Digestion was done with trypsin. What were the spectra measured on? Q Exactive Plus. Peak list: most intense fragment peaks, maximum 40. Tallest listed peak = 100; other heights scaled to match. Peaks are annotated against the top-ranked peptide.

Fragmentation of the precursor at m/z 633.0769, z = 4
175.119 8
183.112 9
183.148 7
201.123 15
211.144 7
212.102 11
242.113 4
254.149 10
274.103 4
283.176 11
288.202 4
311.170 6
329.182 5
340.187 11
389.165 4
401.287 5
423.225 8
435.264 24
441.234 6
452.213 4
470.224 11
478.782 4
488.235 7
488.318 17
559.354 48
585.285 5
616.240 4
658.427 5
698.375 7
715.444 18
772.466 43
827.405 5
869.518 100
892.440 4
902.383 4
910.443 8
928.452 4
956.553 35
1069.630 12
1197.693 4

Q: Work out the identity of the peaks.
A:
m/z 175.119: y1 +R
m/z 288.202: y2 +L
m/z 401.287: y3 +L
m/z 488.318: y4 +S
m/z 559.354: y5 +A
m/z 658.427: y6 +V
m/z 715.444: y7 +G
m/z 772.466: y8 +G
m/z 869.518: y9 +P
m/z 435.264: y9^2
m/z 956.553: y10 +S
m/z 478.782: y10^2
m/z 1069.630: y11 +L
m/z 1197.693: y13 +GA
m/z 201.123: b2 +VT
m/z 488.235: b5 +ASE
m/z 585.285: b6 +P
m/z 698.375: b7 +L
m/z 827.405: b8 +E
m/z 928.452: b9 +T
m/z 183.112: b2-H2O
m/z 254.149: b3-H2O
m/z 470.224: b5-H2O
m/z 910.443: b9-H2O
m/z 183.148: int PL-CO
m/z 211.144: int PL
m/z 212.102: int PGG
m/z 242.113: int SPG
m/z 274.103: int GSE
m/z 311.170: int PGGV
m/z 329.182: int GALS
m/z 340.187: int EPL
m/z 389.165: int TASE
m/z 441.234: int PLET

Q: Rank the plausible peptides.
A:
* VTASEPLETMGSEGALSPGGVASLLR [0.99]

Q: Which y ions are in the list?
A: y1, y2, y3, y4, y5, y6, y7, y8, y9, y10, y11 and y13.

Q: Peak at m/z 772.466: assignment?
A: The peak at m/z 772.466 comes from y8, that is, the last 8 residues (GGVASLLR), charge 1+.

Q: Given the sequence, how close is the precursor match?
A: The deviation from the calculated m/z of 633.0771 is -0.3 ppm.

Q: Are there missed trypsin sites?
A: No missed cleavages.